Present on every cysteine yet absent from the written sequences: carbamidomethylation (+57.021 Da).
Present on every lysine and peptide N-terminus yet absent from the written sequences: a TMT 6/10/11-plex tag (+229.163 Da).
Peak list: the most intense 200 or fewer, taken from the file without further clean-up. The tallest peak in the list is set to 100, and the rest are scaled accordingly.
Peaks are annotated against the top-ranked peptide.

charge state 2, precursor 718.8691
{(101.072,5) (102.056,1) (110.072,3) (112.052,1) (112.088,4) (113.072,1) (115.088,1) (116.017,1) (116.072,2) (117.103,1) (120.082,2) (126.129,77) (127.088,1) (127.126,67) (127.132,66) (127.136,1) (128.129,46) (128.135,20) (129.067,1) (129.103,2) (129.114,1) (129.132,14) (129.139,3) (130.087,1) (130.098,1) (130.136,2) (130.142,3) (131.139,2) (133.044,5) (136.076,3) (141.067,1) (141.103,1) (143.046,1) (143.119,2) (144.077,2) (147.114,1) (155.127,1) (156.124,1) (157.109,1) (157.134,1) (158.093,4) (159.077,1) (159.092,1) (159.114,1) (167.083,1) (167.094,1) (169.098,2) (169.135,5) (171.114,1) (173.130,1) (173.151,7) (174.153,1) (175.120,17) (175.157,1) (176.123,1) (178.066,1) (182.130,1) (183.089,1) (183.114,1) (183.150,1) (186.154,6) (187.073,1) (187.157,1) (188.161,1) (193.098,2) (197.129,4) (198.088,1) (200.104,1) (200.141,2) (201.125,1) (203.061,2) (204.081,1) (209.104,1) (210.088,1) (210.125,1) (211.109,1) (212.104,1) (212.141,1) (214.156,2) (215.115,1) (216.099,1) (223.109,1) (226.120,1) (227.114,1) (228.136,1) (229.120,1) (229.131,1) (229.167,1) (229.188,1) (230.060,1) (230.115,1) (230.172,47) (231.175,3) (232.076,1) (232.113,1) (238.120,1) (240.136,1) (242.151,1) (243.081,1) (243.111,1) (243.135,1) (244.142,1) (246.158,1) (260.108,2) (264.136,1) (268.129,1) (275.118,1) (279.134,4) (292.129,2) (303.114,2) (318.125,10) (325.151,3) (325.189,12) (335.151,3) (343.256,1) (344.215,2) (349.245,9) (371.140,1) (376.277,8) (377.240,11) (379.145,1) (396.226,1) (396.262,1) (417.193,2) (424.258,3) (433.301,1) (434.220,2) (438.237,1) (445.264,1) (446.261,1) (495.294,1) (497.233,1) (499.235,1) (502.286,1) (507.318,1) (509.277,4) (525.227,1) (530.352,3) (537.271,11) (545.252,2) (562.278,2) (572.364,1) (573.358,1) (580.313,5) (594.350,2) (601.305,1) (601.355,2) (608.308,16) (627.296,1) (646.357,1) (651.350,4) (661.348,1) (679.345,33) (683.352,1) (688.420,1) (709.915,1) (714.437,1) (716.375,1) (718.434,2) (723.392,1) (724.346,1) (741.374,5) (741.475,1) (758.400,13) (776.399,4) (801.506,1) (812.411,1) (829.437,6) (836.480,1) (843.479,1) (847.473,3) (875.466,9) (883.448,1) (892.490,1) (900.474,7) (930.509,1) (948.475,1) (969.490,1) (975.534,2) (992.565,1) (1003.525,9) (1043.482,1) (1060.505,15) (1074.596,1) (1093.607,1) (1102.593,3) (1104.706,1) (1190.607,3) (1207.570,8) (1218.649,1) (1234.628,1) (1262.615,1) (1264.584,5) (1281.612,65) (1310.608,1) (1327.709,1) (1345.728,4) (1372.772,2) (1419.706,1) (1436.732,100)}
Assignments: y1 +R (175.120); y2 +C (335.151); y3 +V (434.220); y4 +Q (562.278); y5 +V (661.348); y6 +P (758.400); y7 +A (829.437); y8 +A (900.474); y9 +C (1060.505); b1 +F (377.240); b2 +C (537.271); b3 +A (608.308); b4 +A (679.345); b5 +P (776.399); b6 +V (875.466); b7 +Q (1003.525); b8 +V (1102.593); b9 +C (1262.615); y1-H2O (157.109); y1-NH3 (158.093); y2-NH3 (318.125); y3-NH3 (417.193); y4-NH3 (545.252); y6-NH3 (741.374); y7-NH3 (812.411); y8-NH3 (883.448); y9-NH3 (1043.482); a1 (349.245); a2 (509.277); a3 (580.313); a4 (651.350); a6 (847.473); a7 (975.534); a8 (1074.596); a9 (1234.628); parent (1436.732); AAP internal (240.136); CAA internal (303.114); PVQ internal (325.189); APVQ internal (396.226); PVQV internal (424.258); immonium Q (101.072); immonium R-NH3 (112.088); immonium F (120.082); immonium R (129.114); immonium C(cam) (133.044); cleaved tag (230.172); reporter ion (126.129); reporter ion (127.126); reporter ion (127.132); reporter ion (127.136); reporter ion (128.129); reporter ion (128.135); reporter ion (129.132); reporter ion (129.139); reporter ion (130.136); reporter ion (130.142); reporter ion (131.139); y1 13C (176.123); cleaved tag 13C (231.175)
Potential peptides:
1. FCAAPVQVCR	99%
PTMs: only the fixed ones; Molecular formula: C59[13C]4H102N17[15N]O16S2; Monoisotopic mass: 1435.7267 Da; Matched intensity: 75%; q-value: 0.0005; Neutral mass: 1435.724 Da; Residues the ladder does not order: none

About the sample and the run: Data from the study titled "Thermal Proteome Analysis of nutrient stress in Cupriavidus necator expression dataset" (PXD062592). Origin (species): Cupriavidus necator H16. Sample details: strain: H16; material: cells. Digestion of the proteins employed trypsin. Which instrument? Q Exactive. Peaks come from MaxQuant's processed lists, in which most multiply charged fragments are given as 1+.